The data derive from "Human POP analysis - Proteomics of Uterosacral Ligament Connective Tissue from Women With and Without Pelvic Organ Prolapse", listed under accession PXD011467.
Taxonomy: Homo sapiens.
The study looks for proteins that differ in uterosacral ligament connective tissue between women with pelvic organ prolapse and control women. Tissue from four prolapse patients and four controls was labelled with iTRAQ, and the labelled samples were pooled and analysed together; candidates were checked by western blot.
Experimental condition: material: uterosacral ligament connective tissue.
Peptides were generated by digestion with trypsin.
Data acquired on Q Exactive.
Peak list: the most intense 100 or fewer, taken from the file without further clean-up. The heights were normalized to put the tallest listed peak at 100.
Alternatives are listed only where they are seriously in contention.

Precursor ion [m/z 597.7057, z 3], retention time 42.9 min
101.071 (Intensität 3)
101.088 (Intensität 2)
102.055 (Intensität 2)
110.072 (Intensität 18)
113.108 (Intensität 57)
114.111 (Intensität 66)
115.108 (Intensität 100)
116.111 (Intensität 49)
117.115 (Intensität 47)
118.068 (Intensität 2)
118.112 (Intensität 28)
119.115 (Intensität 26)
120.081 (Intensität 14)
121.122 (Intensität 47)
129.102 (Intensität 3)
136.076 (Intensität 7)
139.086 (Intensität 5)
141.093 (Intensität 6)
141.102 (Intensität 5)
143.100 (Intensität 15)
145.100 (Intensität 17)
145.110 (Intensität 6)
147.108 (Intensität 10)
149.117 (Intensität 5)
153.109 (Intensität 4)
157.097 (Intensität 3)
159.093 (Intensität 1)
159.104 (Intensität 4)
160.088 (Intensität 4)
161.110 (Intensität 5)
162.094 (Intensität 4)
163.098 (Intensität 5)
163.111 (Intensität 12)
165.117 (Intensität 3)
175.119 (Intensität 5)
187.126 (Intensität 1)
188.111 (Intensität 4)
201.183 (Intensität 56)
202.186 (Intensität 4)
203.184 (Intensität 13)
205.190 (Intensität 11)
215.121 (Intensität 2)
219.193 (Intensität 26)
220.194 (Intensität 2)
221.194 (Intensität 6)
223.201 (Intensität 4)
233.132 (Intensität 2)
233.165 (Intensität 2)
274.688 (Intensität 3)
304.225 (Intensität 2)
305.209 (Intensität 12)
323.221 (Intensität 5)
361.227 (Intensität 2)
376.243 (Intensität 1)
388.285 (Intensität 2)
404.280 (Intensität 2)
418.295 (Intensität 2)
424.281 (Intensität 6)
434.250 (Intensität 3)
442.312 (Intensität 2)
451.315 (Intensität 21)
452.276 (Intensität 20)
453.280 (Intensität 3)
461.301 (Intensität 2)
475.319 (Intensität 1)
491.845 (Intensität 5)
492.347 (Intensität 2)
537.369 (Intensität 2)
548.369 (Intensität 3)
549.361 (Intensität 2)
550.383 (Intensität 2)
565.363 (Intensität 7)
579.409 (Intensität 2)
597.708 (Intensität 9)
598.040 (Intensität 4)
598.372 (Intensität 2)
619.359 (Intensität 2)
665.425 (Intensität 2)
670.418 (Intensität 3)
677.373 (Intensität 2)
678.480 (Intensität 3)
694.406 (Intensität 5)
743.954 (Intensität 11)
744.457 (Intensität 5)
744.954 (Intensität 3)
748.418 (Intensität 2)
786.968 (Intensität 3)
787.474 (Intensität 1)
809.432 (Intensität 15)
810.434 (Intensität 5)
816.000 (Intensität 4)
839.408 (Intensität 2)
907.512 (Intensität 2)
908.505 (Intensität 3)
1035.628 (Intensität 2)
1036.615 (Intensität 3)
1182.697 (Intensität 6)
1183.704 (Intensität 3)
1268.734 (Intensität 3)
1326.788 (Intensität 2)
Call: [+304.2054]-FLEDVK[+304.2054]K[+304.2054]
Confidence: near certain, 99%
Theoretical neutral mass: 1790.1070 Da
Precursor error: -6.5 ppm
Explained intensity: 59%
Backbone bonds with an ion: 6 of 6
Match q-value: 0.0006
Taxon: Homo sapiens
Neutral mass: 1790.095 Da
Peak identities: 451.315 -> y1, 442.312 -> y2++, 491.845 -> y3++, 549.361 -> y4++, 670.418 -> y6++, 452.276 -> b1, 565.363 -> b2, 694.406 -> b3, 809.432 -> b4, 908.505 -> b5, 424.281 -> a1, 537.369 -> a2, 597.708 -> precursor+++, 102.055 -> immonium E, 305.209 -> intact tag, 113.108 -> reporter ion, 114.111 -> reporter ion, 115.108 -> reporter ion, 116.111 -> reporter ion, 117.115 -> reporter ion, 118.112 -> reporter ion, 119.115 -> reporter ion, 121.122 -> reporter ion, 453.280 -> b1 M+1, 492.347 -> y3++ M+1, 598.040 -> precursor+++ M+1, 598.372 -> precursor+++ M+2, 810.434 -> b4 M+1